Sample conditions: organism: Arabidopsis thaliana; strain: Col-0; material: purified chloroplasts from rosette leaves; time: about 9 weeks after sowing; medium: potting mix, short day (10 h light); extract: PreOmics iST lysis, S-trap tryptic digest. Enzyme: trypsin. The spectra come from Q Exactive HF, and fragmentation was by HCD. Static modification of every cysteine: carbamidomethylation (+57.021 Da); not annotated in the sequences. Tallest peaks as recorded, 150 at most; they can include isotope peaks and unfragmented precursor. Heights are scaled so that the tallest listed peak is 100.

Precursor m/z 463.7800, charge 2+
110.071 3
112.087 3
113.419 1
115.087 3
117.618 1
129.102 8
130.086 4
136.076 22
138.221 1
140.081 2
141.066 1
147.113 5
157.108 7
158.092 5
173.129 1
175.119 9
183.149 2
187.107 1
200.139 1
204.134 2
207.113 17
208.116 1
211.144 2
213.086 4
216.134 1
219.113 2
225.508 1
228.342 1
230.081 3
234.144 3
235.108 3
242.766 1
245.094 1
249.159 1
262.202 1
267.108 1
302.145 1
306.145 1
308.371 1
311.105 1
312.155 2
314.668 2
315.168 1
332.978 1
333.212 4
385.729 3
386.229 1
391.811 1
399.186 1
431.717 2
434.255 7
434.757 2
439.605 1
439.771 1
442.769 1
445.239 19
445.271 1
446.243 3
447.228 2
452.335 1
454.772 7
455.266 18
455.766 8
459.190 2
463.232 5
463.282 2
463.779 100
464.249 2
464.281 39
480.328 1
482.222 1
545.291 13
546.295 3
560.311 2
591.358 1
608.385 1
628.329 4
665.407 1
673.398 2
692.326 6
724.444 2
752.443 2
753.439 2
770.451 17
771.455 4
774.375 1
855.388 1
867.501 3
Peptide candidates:
1) RPLIQGSR (99%)
Mods: none
Chemical formula: C39H71N15O11
Calculated monoisotopic mass: 925.5457 Da
Error: -0.3 ppm
Backbone bonds with an ion: 7 of 7
Peak identities: 463.779 [parent++] | 464.281 [parent++ 13C] | 455.266 [parent-NH3++] | 770.451 [y7] | 175.119 [y1] | 455.766 [parent-NH3++ 13C] | 454.772 [parent-H2O++] | 157.108 [y1-H2O] | 158.092 [y1-NH3] | 771.455 [y7 13C] | 333.212 [b6++] | 385.729 [y7++] | 112.087 [imm. R-NH3] | 673.398 [y6] | 724.444 [a7] | 752.443 [b7] | 560.311 [y5] | 447.228 [y4] | 753.439 [b7 13C] | 302.145 [y3-NH3] | 480.328 [b4] | 608.385 [b5] | 591.358 [b5-NH3] | 665.407 [b6] | 386.229 [y7++ 13C] | 452.335 [a4]